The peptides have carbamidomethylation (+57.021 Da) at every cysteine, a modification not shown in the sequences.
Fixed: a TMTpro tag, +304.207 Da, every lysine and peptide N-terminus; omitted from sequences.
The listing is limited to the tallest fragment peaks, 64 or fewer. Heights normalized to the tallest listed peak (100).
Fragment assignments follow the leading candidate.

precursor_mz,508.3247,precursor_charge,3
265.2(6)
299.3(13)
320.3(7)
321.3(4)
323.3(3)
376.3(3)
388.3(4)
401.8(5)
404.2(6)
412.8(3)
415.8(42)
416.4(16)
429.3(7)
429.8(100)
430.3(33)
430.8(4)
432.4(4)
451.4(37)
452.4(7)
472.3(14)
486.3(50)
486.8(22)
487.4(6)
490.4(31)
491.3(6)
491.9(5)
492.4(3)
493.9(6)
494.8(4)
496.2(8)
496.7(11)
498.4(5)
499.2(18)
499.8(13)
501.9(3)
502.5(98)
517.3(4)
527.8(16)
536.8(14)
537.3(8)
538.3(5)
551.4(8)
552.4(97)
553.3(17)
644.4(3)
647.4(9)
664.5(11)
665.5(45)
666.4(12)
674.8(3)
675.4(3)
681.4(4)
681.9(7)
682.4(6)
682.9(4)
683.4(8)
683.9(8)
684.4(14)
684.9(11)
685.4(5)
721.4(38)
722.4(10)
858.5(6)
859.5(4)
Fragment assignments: y1 = 451.4; y2 = 552.4; y3 = 665.5; y4++ = 401.8; b1 = 404.2; b3 = 664.5; b4 = 721.4; b5 = 858.5; b5++ = 429.8; b6++ = 486.3; b7++ = 536.8; y3-H2O = 647.4; y7-H2O++ = 551.4; b7-H2O++ = 527.8; a1 = 376.3; prec-H2O+++ = 502.5; y1 isotope = 452.4; y2 isotope = 553.3; y3 isotope = 666.4; b4 isotope = 722.4
Peptide: VLFGHLTK 99%
Modifications: only the fixed ones | Precursor mass error: -0.4 ppm | Bonds covered: 6 of 7 | Species: Homo sapiens | Observed mass: 1521.952 Da

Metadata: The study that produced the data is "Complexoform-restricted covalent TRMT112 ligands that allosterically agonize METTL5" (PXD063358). Sample from Homo sapiens. Conditions of this sample: strain: Ramos; material: cells; extract: streptavidin enrichment of probe-labelled proteins (protein-directed ABPP); method: TMT multiplex, MS3, Orbitrap; multiplexed conditions: DMSO or competitors FWG-1A, FWG-1B, FWG-2A, FWG-2B (50 µM, 3 h) followed by alkyne probes FWG-3A, FWG-3B, FWG-4A, FWG-4B (10 µM, 1 h); fraction: 01. Digestion: trypsin. Fragmentation was carried out by CID. Fragment m/z values are accurate only to about 0.5.